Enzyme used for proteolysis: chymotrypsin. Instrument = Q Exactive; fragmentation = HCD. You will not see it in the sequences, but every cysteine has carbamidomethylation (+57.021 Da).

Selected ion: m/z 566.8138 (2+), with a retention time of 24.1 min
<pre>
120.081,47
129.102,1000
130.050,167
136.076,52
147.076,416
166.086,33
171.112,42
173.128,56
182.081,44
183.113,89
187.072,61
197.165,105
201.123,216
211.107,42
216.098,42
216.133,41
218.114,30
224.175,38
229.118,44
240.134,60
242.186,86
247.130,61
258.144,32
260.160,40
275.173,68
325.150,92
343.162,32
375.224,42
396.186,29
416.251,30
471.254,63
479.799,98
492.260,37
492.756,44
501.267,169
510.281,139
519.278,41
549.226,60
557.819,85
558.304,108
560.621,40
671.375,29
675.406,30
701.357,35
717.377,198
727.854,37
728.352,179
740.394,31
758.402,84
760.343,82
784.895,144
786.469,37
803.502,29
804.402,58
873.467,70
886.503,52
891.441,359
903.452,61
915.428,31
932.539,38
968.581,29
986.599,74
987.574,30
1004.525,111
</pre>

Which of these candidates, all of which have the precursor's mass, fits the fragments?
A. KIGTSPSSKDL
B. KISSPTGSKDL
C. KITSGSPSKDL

Candidate B. The b and y ions that match come to 9 for A, 13 for B and 9 for C.

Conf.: very high
Interpreted peaks:
- b2-H2O, 224.175
- y2-H2O, 229.118
- b2, 242.186
- y2, 247.130
- int(SPTG), 343.162
- y3, 375.224
- b4, 416.251
- int(PTGSK), 471.254
- b10-H2O++, 492.260
- b10-NH3++, 492.756
- b10++, 501.267
- y5, 519.278
- precursor-NH3++, 558.304
- b7, 671.375
- y7, 717.377
- b8-H2O, 740.394
- b8, 758.402
- y8, 804.402
- b9, 886.503
- y9, 891.441
- y10, 1004.525